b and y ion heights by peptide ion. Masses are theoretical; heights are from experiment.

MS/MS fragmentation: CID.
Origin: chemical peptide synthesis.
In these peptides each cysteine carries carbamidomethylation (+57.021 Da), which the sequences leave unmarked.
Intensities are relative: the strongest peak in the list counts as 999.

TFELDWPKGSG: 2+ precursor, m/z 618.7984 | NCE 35
220.093|10 y3
223.124|20 y5^2
249.123|340 b2
316.164|10 y6^2
348.188|90 y4
373.677|10 y7^2
378.166|340 b3
430.219|40 y8^2
445.241|999 y5
491.250|300 b4
494.740|120 y9^2
509.256|50 b8^2
537.766|80 b9^2
568.275|120 y10^2
581.282|639 b10^2
606.277|360 b5
631.320|649 y6
746.347|919 y7
792.356|549 b6
859.431|599 y8
889.409|40 b7
988.473|849 y9
1017.504|40 b8
1074.526|40 b9

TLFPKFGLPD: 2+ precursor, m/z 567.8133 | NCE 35
215.139|220 b2
231.098|300 y2
362.207|280 b3
387.213|20 y7^2
452.768|30 b8^2
459.260|10 b4
460.747|999 y8^2
501.295|240 b9^2
517.289|20 y9^2
548.271|20 y5
676.366|20 y6
734.424|20 b6
773.419|829 y7
904.529|539 b8
920.488|599 y8

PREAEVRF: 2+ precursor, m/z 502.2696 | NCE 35
166.086|20 y1
254.161|150 b2
275.653|20 y4^2
383.204|90 b3
419.730|410 b7^2
421.256|999 y3
454.241|50 b4
583.283|909 b5
621.336|120 y5
682.352|90 b6
750.378|120 y6

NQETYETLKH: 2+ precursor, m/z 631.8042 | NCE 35
243.109|253 b2
284.172|141 y2
314.177|42 y5^2
372.151|239 b3
397.256|70 y3
446.232|70 y7^2
473.199|155 b4
498.303|267 y4
510.753|113 y8^2
554.269|28 b9^2
574.783|281 y9^2
636.262|14 b5
765.305|113 b6
790.409|352 y6
866.353|98 b7
891.457|746 y7
979.437|267 b8
1020.500|999 y8
1107.532|84 b9

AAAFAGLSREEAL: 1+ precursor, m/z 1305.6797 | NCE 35
489.246|21 b6
602.330|32 b7
617.325|32 y5
704.357|42 y6
817.441|53 y7
845.463|168 b9
874.463|84 y8
945.500|74 y9
974.505|200 b10
1092.568|74 y10
1103.548|999 b11
1163.605|84 y11
1174.585|315 b12
1234.643|21 y12

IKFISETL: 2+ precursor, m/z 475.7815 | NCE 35
233.150|360 y2
242.186|280 b2
362.192|60 y3
389.255|80 b3
410.234|140 b7^2
419.239|30 y7^2
449.224|749 y4
502.339|999 b4
562.308|50 y5
589.371|100 b5
709.377|589 y6
718.413|210 b6
819.461|360 b7
837.472|100 y7

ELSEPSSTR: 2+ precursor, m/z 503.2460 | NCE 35
175.119|20 y1
225.619|20 y4^2
243.134|40 b2
274.145|40 y5^2
276.167|70 y2
363.199|30 y3
382.183|30 y7^2
438.725|10 y8^2
450.231|30 y4
459.209|70 b4
547.283|999 y5
676.326|40 y6
730.325|10 b7
763.358|140 y7